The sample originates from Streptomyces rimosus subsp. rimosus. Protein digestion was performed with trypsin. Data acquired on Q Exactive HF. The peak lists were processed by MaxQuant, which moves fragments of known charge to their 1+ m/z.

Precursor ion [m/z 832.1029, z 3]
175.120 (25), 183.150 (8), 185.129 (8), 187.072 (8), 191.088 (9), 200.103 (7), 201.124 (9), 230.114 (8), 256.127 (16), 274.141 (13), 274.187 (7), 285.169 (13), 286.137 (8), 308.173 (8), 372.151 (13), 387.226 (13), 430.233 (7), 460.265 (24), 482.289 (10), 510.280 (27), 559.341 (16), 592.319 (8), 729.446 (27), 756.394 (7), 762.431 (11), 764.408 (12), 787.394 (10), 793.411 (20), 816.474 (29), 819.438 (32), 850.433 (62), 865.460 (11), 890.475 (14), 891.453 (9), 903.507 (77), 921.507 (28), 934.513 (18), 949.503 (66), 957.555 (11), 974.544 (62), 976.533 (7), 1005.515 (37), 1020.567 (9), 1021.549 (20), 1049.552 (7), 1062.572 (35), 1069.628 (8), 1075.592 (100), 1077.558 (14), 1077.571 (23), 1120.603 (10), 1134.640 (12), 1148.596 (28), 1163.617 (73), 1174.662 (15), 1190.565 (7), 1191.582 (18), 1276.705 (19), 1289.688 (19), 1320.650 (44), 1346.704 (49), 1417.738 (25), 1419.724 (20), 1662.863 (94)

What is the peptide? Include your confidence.
1. AGRPGAPWGVQAGDVTASSGLVWVR (very strong)

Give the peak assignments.
y1 = 175.120, y2 = 274.187, y3 = 460.265, y4 = 559.341, y6 = 729.446, y7 = 816.474, y8 = 903.507, y9 = 974.544, y10 = 1075.592, y11 = 1174.662, y12 = 1289.688, y13 = 1346.704, y14 = 1417.738, b3 = 285.169, b6 = 510.280, b8 = 793.411, b9 = 850.433, b10 = 949.503, b11 = 1077.558, b12 = 1148.596, b14 = 1320.650, b15 = 1419.724, y15-H2O++ = 764.408, b17-H2O++ = 787.394, a10 = 921.507, a12 = 1120.603, internal QA = 200.103, internal VT = 201.124, internal QAGD = 372.151

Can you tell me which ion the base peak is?
For m/z 1075.592, the assignment is y10: the last 10 residues (TASSGLVWVR), charge 1+.